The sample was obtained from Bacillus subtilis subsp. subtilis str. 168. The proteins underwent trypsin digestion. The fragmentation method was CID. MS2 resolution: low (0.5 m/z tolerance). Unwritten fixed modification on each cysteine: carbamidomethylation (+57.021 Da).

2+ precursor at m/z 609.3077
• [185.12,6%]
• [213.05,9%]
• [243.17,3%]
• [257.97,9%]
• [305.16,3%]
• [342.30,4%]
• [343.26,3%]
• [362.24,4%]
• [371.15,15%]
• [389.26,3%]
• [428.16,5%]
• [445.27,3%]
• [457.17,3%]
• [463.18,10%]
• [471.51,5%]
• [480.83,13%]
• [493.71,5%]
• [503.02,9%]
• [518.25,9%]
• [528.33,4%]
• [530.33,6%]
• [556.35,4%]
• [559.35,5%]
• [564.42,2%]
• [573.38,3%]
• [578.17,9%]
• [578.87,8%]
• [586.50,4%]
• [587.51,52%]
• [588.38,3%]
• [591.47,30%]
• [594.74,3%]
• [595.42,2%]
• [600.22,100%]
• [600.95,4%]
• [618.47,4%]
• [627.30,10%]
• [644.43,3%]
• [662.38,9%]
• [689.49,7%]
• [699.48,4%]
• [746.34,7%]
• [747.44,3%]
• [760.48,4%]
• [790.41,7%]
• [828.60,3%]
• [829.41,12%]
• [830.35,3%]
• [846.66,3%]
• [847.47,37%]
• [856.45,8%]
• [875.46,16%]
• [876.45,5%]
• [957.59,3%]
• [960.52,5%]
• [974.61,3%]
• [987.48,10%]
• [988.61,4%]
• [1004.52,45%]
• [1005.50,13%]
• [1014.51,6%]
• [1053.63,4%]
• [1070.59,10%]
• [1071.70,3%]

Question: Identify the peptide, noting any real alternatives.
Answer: (+43.01)-DVIGQAQTGTGK, high, 85%

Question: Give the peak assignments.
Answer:
600.22 → prec-H2O++
847.47 → y9
591.47 → y6
371.15 → b3
480.83 → y10++
829.41 → y9-H2O
463.18 → y5
627.30 → b6
662.38 → y7
257.97 → b2
856.45 → b8
790.41 → y8
1014.51 → b10
530.33 → y11++
428.16 → b4
960.52 → y10
528.33 → a5
556.35 → b5
362.24 → y4
644.43 → y7-H2O
445.27 → y5-H2O
573.38 → y6-H2O
305.16 → y3

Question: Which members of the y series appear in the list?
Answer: y3, y4, y5, y6, y7, y8, y9, y10 and y11.

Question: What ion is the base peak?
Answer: The ion prec-H2O++ accounts for m/z 600.22: the whole peptide after loss of water.

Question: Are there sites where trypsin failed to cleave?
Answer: Missed sites: 0.